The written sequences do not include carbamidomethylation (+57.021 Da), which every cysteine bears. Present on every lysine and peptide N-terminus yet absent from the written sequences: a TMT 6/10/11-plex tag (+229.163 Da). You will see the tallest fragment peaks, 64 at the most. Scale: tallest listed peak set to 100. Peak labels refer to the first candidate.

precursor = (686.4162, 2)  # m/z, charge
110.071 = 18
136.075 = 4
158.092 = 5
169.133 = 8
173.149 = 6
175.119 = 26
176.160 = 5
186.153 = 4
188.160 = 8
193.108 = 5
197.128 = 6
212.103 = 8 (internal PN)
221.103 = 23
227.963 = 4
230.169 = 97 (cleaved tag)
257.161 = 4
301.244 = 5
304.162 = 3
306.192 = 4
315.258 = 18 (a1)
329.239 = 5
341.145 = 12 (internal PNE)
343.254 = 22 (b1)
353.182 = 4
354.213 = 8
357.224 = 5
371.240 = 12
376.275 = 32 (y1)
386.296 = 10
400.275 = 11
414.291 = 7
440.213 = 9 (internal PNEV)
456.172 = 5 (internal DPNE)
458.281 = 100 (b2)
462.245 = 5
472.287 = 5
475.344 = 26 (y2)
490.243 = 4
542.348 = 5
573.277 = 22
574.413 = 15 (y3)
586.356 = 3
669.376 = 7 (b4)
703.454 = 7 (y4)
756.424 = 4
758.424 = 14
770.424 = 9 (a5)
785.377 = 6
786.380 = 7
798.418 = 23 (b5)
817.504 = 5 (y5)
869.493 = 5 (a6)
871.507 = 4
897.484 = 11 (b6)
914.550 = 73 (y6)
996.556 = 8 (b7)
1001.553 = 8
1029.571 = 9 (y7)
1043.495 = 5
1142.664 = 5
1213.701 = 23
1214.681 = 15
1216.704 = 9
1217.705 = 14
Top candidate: LDPNEVVK 99%
Calculated monoisotopic mass: 1370.8175 Da
Intensity explained: 58%
Organism: Drosophila melanogaster
Observed mass: 1370.818 Da

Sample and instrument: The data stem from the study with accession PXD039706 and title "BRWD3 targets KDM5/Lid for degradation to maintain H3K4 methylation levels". The sample was obtained from Drosophila melanogaster. Conditions of this sample: material: embryos; time: 18-24 h after egg laying; extract: anti-HA immunoprecipitation; mixed conditions: BRWD3-HA IP and Oregon-R control IP, 3 replicates each. Proteins were subjected to digestion with trypsin. The instrument was Orbitrap Fusion, and the fragmentation method was HCD.